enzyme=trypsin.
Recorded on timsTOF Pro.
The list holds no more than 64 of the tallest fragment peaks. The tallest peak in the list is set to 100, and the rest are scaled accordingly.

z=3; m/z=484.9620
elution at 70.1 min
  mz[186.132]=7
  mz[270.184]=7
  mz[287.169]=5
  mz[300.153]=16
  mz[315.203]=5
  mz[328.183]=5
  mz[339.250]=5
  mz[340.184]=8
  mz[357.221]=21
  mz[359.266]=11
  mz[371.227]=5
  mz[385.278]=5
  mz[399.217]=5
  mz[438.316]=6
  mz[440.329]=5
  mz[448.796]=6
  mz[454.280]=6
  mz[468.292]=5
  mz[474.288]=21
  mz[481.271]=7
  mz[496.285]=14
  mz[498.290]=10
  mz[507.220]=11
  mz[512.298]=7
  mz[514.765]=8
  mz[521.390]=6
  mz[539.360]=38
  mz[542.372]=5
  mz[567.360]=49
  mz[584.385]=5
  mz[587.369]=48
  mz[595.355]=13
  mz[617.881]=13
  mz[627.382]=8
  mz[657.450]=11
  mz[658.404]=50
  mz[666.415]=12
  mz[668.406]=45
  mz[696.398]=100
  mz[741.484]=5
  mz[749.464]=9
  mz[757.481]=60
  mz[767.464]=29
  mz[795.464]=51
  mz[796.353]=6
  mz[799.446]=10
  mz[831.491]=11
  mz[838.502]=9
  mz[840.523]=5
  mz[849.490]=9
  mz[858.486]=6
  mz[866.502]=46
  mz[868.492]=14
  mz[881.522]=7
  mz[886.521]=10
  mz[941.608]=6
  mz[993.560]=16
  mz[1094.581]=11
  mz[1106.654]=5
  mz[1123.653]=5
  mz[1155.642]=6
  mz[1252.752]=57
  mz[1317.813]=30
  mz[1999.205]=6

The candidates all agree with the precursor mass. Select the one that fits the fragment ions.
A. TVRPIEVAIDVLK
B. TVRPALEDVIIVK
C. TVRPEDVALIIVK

Candidate A.

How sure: almost certain
Assigned peaks: {"359.266": "y3 +VLK", "474.288": "y4 +D", "587.369": "y5 +I", "658.404": "y6 +A", "757.481": "y7 +V", "886.521": "y8 +E", "1252.752": "y11 +RPI", "357.221": "b3 +TVR", "454.280": "b4 +P", "567.360": "b5 +I", "696.398": "b6 +E", "795.464": "b7 +V", "866.502": "b8 +A", "868.492": "y8-H2O", "617.881": "y11-H2O^2", "340.184": "b6-NH3^2", "849.490": "b8-NH3", "539.360": "a5", "668.406": "a6", "838.502": "a8", "300.153": "int EVA", "328.183": "int IDV", "496.285": "int RPIE"}